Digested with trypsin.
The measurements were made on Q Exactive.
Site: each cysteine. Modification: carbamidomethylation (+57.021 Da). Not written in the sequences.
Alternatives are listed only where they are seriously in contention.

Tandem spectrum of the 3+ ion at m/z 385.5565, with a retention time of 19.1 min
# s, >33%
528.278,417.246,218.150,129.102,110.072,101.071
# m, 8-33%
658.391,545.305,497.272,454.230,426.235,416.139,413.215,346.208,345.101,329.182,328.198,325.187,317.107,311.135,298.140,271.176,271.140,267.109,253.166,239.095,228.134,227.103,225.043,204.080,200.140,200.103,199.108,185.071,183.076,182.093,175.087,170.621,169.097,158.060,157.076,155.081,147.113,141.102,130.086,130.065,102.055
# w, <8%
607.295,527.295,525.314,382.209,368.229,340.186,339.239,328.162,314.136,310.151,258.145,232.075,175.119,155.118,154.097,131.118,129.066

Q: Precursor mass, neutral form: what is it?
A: 1153.648 Da, obtained as 3 × (m/z − 1.00728).

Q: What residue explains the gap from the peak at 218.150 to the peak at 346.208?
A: The separation is 128.058, consistent with glutamine (Q) at residue mass 128.059.

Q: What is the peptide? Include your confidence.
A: AKAPELQAQAK
Confidence in the match: near certain, 99%

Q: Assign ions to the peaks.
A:
y1-H2O: 129.102
imm Q: 101.071
y2: 218.150
y4: 417.246
y5-NH3: 528.278
b2: 200.140
y1: 147.113
y3-NH3: 329.182
y1-NH3: 130.086
b5: 497.272
internal APE: 298.140
imm E: 102.055
b3: 271.176
y5: 545.305
internal KAPE: 426.235
y3-H2O: 328.198
b3-H2O: 253.166
y3: 346.208
internal AQA: 271.140
y6: 658.391
internal QAQ: 328.162
internal PEL: 340.186
b4: 368.229

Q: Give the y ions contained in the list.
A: y1, y2, y3, y4, y5 and y6.

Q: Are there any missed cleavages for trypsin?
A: Cleavage did not occur after K2; the total is 1.

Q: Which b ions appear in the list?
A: b2, b3, b4 and b5.

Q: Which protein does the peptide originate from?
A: Apolipoprotein A-II (APOA2, A0A9L0R4P3), residues 36 to 46.